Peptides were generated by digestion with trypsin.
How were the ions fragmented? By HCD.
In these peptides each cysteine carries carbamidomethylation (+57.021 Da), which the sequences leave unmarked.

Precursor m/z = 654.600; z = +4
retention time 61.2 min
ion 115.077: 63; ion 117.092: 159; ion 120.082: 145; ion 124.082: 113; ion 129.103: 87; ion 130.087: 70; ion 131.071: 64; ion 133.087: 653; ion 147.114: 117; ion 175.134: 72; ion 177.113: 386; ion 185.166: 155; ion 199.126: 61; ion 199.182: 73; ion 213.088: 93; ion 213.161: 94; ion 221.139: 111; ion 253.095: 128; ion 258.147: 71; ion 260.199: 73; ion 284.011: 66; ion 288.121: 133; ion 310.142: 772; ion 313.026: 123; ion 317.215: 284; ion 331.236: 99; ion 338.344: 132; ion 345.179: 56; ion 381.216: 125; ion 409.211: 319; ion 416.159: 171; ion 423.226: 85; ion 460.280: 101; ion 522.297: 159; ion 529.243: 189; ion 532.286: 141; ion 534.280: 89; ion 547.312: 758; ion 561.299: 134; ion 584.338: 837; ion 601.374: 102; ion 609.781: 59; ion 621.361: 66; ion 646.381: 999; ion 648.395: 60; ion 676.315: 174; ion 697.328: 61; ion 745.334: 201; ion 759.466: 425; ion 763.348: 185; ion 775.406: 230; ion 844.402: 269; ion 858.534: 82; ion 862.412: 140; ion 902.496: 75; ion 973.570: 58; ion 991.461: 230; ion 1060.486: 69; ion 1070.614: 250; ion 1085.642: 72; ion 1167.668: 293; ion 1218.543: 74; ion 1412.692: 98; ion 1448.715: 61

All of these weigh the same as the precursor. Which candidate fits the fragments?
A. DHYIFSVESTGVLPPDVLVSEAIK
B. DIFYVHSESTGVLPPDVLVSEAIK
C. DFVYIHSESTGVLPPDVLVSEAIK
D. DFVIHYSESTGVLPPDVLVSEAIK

Answer: A, DHYIFSVESTGVLPPDVLVSEAIK. Matched b and y fragment ions: 20 for A, 15 for B, 15 for C and 15 for D.

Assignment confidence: 99%
What each peak is:
ion	m/z
y1	147.114
y2	260.199
y3	331.236
y4	460.280
y5	547.312
y6	646.381
y7	759.466
y8	858.534
y9	973.570
y10	1070.614
y11	1167.668
y11^2+	584.338
b2	253.095
b3	416.159
b4	529.243
b5	676.315
b6	763.348
b7	862.412
b8	991.461
b13	1448.715
y1-18	129.103
y1-17	130.087
b6-18	745.334
b7-18	844.402
b9-18	1060.486
b11-18	1218.543
b11-18^2+	609.781
int(VL-28)	185.166
int(PD)	213.088
int(VL)	213.161
int(TGV)	258.147
int(SEA)	288.121
int(PPD)	310.142
int(STGV)	345.179
int(PPDV)	409.211
int(LPPD)	423.226
int(PPDVL)	522.297
int(PPDVLV)	621.361
F immonium	120.082